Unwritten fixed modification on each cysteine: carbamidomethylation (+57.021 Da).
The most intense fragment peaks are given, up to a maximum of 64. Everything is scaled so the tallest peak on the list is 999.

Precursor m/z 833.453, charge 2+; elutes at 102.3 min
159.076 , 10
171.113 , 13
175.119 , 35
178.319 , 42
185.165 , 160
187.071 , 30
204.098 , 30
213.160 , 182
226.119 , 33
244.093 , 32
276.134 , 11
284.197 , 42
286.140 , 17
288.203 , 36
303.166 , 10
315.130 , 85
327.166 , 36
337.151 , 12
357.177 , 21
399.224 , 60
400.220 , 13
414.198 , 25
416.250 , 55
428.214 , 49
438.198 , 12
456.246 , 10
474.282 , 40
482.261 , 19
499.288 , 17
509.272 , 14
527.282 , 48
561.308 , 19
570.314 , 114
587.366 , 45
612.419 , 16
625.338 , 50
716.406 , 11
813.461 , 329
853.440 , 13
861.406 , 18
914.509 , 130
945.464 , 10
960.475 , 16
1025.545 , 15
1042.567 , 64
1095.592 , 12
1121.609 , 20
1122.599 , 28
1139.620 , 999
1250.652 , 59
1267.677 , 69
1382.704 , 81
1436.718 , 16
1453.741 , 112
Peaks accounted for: 175.12 y1; 288.20 y2; 474.28 y3; 587.37 y4; 716.41 y5; 813.46 y6; 914.51 y7; 1042.57 y8; 1139.62 y9; 570.31 y9^2; 1267.68 y10; 1382.70 y11; 1453.74 y12; 213.16 b2; 284.20 b3; 399.22 b4; 527.28 b5; 853.44 b8; 1025.55 y8-17; 1121.61 y9-18; 1122.60 y9-17; 561.31 y9-18^2; 1250.65 y10-17; 625.34 y10-18^2; 1436.72 y12-17; 509.27 b5-18; 185.17 a2; 499.29 a5; 159.08 AD-28 internal; 171.11 VA internal; 187.07 AD internal; 226.12 QP internal; 244.09 DQ internal; 286.14 VAD internal; 315.13 ADQ internal; 327.17 PQT internal; 414.20 VADQ internal
Match: LVADQPQTPELWLR, near certain, 99%
Modifications: none | Chemical formula: C76H120N20O22 | Cleavages seen: 12 of 13 | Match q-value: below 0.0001 | Neutral mass: 1664.891 Da | Order taken from the database: L1-V2

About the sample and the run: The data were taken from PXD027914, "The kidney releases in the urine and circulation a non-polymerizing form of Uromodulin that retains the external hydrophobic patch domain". Enzymatic digestion was performed using trypsin. For these spectra the fragmentation method was HCD.